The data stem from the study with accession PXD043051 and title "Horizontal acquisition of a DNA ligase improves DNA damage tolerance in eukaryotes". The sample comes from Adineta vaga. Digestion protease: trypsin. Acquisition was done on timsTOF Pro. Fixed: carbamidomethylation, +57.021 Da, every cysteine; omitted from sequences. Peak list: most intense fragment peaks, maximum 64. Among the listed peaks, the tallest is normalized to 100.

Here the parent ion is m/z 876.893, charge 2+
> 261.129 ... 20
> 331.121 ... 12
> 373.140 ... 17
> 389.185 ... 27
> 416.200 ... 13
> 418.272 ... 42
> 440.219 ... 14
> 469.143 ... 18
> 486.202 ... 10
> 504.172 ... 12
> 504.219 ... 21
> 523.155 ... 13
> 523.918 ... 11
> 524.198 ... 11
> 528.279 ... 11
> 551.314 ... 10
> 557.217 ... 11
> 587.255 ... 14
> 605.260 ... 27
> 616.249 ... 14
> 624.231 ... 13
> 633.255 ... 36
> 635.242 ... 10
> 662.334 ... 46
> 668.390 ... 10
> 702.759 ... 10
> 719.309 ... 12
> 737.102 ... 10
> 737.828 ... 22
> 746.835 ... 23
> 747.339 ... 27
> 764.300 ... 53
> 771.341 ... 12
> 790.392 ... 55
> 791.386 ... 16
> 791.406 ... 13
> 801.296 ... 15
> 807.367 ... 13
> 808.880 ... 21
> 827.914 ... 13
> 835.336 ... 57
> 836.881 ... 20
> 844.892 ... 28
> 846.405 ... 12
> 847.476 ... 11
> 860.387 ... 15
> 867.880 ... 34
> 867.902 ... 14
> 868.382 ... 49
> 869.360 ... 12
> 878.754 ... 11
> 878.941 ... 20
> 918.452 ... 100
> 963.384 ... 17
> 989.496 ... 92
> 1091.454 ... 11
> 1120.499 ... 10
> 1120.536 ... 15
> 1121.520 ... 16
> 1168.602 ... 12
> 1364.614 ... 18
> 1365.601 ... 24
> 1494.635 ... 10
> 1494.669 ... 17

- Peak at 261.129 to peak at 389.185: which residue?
  With a residue mass of 128.059, glutamine (Q) matches the gap of 128.056.

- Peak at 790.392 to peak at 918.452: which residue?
  Peak-to-peak difference 128.060; matches glutamine (Q), residue mass 128.059.

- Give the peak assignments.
  418.272  y4
662.334  y6 +DE
790.392  y7 +Q
918.452  y8 +Q
989.496  y9 +A
1120.536  y10 +M
1364.614  y12 +DE
746.835  y13(2+) +Q
261.129  b2 +M(+15.99)L
389.185  b3 +Q
504.219  b4 +D
633.255  b5 +E
764.300  b6 +M
835.336  b7 +A
963.384  b8 +Q
1091.454  b9 +Q
737.828  y13-H2O(2+)
440.219  b4-CH4SO
486.202  b4-H2O
771.341  b7-CH4SO
605.260  a5
844.892  prec-CH4SO(2+)
867.880  prec-H2O(2+)
868.382  prec-NH3(2+)
373.140  internal QDE
747.339  y13(2+) isotope

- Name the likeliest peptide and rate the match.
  {"M(+15.99)LQDEMAQQDESIAK": "confident, 99%"}

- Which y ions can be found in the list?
  y4, y6, y7, y8, y9, y10, y12 and y13.